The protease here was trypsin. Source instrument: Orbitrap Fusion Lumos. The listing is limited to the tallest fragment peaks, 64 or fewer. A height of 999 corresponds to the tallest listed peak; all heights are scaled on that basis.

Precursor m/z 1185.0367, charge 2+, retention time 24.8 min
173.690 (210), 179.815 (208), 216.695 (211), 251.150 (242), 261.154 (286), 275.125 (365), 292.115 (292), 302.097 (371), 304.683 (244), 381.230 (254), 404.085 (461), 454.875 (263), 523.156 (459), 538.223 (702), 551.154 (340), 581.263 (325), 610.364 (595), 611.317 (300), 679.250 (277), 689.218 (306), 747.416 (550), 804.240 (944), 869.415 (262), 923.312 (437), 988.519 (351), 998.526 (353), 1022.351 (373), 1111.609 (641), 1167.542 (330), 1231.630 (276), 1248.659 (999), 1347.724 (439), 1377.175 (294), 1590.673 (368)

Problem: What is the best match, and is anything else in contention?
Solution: DEGVHC[Trioxidation]DFAVHLHNHHLVNK (90%)

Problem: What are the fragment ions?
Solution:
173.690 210 ?
179.815 208 ?
216.695 211 ?
251.150 242 int. HL
261.154 286 y2
275.125 365 int. HH
292.115 292 ?
302.097 371 b3
304.683 244 ?
381.230 254 ?
404.085 461 int. HC[Trioxidation]D
454.875 263 ?
523.156 459 ?
538.223 702 b5
551.154 340 int. HC[Trioxidation]DF
581.263 325 ?
610.364 595 y5
611.317 300 ?
679.250 277 ?
689.218 306 b6
747.416 550 y6
804.240 944 b7
869.415 262 ?
923.312 437 ?
988.519 351 ?
998.526 353 y8
1022.351 373 b9
1111.609 641 y9
1167.542 330 ?
1231.630 276 y10-NH3
1248.659 999 y10
1347.724 439 y11
1377.175 294 ?
1590.673 368 ?

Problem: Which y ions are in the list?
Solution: y2, y5, y6, y8, y9, y10 and y11.